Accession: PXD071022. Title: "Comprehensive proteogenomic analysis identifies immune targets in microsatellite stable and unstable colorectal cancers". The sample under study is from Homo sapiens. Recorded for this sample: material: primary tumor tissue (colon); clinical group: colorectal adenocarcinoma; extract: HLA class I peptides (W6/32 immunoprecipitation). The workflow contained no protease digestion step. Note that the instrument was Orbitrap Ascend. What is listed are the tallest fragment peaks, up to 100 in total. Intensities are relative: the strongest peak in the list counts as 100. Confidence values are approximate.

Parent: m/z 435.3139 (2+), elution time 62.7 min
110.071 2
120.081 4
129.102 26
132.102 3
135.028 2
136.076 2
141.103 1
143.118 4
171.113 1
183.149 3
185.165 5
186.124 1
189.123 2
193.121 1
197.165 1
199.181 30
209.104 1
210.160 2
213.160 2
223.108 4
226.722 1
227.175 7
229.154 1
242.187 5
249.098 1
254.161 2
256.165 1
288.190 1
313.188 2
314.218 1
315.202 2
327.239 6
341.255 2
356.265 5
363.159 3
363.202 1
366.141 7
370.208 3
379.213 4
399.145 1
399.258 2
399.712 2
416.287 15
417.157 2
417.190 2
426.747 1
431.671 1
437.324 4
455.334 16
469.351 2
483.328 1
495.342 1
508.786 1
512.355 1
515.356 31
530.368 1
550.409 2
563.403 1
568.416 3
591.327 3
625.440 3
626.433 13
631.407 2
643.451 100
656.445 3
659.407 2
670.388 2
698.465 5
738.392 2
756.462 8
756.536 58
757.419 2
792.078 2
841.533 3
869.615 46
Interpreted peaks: y(1) +L = 132.102 | y(2) +G = 189.123 | y(3) +V = 288.190 | y(4) +K = 416.287 | y(5) +V = 515.356 | y(6) +K = 643.451 | y(7) +L = 756.536 | b(2) +IL = 227.175 | b(6) 2+ = 341.255 | y(2)-H2O = 171.113 | y(4)-NH3 = 399.258 | a(2) = 199.181 | precursor = 869.615 | int(LK) = 242.187 | int(VKV) = 327.239 | int(KVK) = 356.265 | int(KVKV) = 455.334 | int(LKVK) = 469.351
Sequence: ILKVKVGL, probability 99%
Precursor mass error: +2.6 ppm | Bond coverage: 7 of 7 | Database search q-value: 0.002 | Protein: Periostin (POSTN, Q15063) | Protein positions: 433-440 | Taxon: Homo sapiens